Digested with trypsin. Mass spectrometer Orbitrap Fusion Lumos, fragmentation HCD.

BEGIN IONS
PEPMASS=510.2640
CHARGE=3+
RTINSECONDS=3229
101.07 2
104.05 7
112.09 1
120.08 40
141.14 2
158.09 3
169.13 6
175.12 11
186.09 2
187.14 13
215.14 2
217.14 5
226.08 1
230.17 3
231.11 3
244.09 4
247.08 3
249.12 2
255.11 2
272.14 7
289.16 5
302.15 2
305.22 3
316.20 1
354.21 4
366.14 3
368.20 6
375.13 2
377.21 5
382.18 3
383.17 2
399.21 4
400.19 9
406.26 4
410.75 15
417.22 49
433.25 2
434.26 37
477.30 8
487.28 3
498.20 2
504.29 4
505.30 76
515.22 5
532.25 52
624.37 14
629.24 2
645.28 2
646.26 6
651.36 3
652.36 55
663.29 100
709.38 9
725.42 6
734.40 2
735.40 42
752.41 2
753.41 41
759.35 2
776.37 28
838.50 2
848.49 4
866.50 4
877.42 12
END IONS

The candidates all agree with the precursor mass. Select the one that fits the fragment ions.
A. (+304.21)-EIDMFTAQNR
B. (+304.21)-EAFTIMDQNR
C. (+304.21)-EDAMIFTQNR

B fits best. The b and y ion matches total 4 for A, 12 for B and 4 for C.

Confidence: 99%
Explained peaks: immonium Q (101.07); immonium M (104.05); immonium R-NH3 (112.09); immonium F (120.08); y1-NH3 (158.09); y1 (175.12); int. TI-CO (187.14); int. TI (215.14); int. FT-H2O (231.11); int. DQ (244.09); int. MD (247.08); int. FT (249.12); y2-NH3 (272.14); y2 (289.16); whole tag (305.22); int. MDQ (375.13); y3-H2O (399.21); y3-NH3 (400.19); a1 (406.26); y3 (417.22); b1 (434.26); a2 (477.30); b2-H2O (487.28); b2 (505.30); y4-NH3 (515.22); y4 (532.25); a3 (624.37); y5-H2O (645.28); y5-NH3 (646.26); b3 (652.36); y5 (663.29); a4 (725.42); b4-H2O (735.40); b4 (753.41); y6-NH3 (759.35); y6 (776.37); a5 (838.50); b5-H2O (848.49); b5 (866.50); y7 (877.42)